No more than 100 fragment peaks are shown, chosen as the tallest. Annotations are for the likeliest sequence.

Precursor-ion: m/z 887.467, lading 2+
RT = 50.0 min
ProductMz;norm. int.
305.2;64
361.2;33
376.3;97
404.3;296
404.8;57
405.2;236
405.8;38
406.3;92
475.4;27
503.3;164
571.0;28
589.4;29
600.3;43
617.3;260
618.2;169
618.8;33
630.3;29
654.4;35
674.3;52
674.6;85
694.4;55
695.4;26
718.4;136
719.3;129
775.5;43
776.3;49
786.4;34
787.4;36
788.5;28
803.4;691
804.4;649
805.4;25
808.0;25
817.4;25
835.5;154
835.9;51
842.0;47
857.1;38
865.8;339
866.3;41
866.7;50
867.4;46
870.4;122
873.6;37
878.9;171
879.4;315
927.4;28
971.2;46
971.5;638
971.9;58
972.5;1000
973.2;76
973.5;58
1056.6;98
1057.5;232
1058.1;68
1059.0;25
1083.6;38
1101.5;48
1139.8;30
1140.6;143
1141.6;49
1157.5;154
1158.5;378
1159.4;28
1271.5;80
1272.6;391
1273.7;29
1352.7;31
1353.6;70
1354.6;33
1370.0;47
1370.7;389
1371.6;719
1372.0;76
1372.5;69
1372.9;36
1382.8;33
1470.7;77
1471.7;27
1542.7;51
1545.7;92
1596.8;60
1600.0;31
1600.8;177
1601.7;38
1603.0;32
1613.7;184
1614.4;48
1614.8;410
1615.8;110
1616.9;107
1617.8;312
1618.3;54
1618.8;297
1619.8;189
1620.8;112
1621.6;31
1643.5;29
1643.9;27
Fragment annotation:
y3+ +TER: 405.2
y6+ +TPD: 718.4
y7+ +V: 817.4
y9+ +PG: 971.5
y11+ +GE: 1157.5
y12+ +N: 1271.5
y13+ +V: 1370.7
b1+ +[TMTpro]-V: 404.3
b2+ +V: 503.3
b4+ +NG: 674.6
b5+ +E: 803.4
b8+ +PGV: 1056.6
b12+: 1470.7
y13-NH3+: 1353.6
b5-NH3+: 786.4
b9-NH3+: 1140.6
a1+: 376.3
a2+: 475.4
a3+: 589.4
a5+: 775.5
y5+ or b3+: 617.3
parent-NH3++: 879.4
b9-NH3+ 13C: 1141.6
y13-NH3+ 13C: 1354.6
b12+ 13C: 1471.7
Best candidate: [TMTpro]-VVNGEPGVTPDTER, near certain, 99%
PTMs: a TMTpro tag on the N-terminus
Chemical formula: C69[13C]7H125N19[15N]2O27
Stretches of unproven order: P6-G7, T9-D11, E13-R14

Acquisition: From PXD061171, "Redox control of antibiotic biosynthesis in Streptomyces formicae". The sample material stems from Streptomyces formicae. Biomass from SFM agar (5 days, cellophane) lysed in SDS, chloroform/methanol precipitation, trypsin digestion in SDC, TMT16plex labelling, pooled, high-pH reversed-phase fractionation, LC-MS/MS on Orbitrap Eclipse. Conditions of this sample: material: whole-cell biomass; medium: SFM agar; time: 5 days growth. The protein sample was treated with trypsin for digestion. The peptide ions were fragmented by CID; the mass spectrometer was Orbitrap Eclipse. Low-resolution MS/MS; allow 0.5 m/z on fragment masses.